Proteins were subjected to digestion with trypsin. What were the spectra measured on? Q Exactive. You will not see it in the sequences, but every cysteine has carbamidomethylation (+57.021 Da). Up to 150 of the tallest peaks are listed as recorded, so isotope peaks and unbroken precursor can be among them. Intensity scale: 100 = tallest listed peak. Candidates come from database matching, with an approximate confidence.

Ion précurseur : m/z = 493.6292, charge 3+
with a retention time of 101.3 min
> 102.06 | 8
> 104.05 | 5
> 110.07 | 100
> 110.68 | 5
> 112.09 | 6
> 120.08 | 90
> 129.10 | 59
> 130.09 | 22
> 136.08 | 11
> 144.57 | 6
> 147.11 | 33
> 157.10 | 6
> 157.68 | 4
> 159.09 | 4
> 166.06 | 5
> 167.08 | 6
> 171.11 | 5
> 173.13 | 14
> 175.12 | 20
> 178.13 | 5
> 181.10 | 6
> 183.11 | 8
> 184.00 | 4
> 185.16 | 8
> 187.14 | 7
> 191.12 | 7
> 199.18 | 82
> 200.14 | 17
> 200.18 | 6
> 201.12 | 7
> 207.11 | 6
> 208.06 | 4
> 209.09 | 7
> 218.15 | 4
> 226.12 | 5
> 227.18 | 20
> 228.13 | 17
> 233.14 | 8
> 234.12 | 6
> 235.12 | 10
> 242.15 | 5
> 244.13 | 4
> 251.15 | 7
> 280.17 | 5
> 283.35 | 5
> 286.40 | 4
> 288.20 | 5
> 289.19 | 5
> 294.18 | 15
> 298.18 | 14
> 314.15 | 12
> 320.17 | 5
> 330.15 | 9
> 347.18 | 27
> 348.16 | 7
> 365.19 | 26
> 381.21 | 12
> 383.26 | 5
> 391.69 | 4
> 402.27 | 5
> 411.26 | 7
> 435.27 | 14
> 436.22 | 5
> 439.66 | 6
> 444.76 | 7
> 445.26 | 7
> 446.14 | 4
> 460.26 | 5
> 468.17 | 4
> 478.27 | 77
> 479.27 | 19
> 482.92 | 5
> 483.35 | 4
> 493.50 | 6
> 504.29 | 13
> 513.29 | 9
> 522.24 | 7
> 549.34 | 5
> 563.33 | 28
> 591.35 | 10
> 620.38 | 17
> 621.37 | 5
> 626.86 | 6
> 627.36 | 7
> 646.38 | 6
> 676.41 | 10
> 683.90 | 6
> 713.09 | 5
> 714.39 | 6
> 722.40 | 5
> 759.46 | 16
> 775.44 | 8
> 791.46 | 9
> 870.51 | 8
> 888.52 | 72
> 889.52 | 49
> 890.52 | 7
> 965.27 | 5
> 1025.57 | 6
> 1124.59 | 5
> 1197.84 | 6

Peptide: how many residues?
Residue count: 13.

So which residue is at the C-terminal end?
The residue is lysine (K).

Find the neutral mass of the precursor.
1477.866 Da, from (m/z − 1.00728) × 3.

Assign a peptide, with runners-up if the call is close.
LLNIHPSLLPSFK - 99%

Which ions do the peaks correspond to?
y1+ +K = 147.11, y2+ +F = 294.18, y3+ +S = 381.21, y4+ +P = 478.27, y7+ +SLL = 791.46, y9+ +HP = 1025.57, y9++ = 513.29, y11++ +NI = 626.86, b2+ +LL = 227.18, b7+ = 775.44, b8+ +L = 888.52, b8++ = 444.76, y1-H2O+ = 129.10, y1-NH3+ = 130.09, y4-H2O+ = 460.26, y9-H2O++ = 504.29, b8-H2O+ = 870.51, a2+ = 199.18, internal SL-CO = 173.13, internal SL-H2O = 183.11, internal LN-CO = 200.14, internal SL = 201.12, internal LN = 228.13, internal HP = 235.12, internal IH = 251.15, internal PSL-H2O = 280.17, internal PSL = 298.18, internal NIH = 365.19, internal PSLL = 411.26, H immonium = 110.07, F immonium = 120.08, a2+ 13C = 200.18, b8++ 13C = 445.26, y4+ 13C = 479.27, y11++ 13C = 627.36, b8+ 13C = 889.52, b8+ 13C2 = 890.52

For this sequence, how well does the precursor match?
The theoretical value, m/z 493.6292, yields a relative error of +0.1 ppm.

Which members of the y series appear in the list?
y1, y2, y3, y4, y7, y9 and y11.